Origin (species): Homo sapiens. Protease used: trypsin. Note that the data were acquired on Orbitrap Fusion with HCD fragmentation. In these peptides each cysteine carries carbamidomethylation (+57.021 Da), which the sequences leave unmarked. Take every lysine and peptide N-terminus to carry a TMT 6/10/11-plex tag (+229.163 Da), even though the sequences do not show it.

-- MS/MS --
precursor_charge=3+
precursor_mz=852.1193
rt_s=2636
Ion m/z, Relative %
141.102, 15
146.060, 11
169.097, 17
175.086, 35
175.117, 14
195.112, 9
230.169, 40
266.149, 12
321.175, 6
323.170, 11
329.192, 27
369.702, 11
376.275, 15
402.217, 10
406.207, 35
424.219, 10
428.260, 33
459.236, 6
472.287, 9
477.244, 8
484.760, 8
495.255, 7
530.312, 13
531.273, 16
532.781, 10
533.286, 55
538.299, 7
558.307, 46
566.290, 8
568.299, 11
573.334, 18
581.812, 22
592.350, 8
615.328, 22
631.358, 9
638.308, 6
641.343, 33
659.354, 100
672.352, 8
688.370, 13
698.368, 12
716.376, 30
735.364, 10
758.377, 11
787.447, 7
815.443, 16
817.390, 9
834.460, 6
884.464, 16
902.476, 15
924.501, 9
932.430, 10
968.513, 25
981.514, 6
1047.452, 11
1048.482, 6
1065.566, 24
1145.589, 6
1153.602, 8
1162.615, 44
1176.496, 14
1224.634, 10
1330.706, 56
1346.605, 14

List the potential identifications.
GDGVTPPAGTAAPAPPPLSQDVPGR [almost certain, 99%]

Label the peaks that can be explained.
PA-28 internal (141.102) | PA internal (169.097) | y1 (175.117) | PP internal (195.112) | intact tag (230.169) | PPA internal (266.149) | PPAG internal (323.170) | y3 (329.192) | b2 (402.217) | PPAGT internal (424.219) | y4 (428.260) | b3 (459.236) | y9^2 (484.760) | PPAGTA internal (495.255) | a4 (530.312) | y10^2 (533.286) | b4 (558.307) | PAPPPL internal (573.334) | y11^2 (581.812) | a5 (631.358) | PPLSQD internal (638.308) | b5-18 (641.343) | b5 (659.354) | y7 (758.377) | b8 (924.501) | y9 (968.513) | b9 (981.514) | y10 (1065.566) | y11-17 (1145.589) | b11 (1153.602) | y11 (1162.615) | b12 (1224.634) | y13 (1330.706)

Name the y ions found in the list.
y1, y3, y4, y7, y9, y10, y11 and y13.

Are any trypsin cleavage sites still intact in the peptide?
None.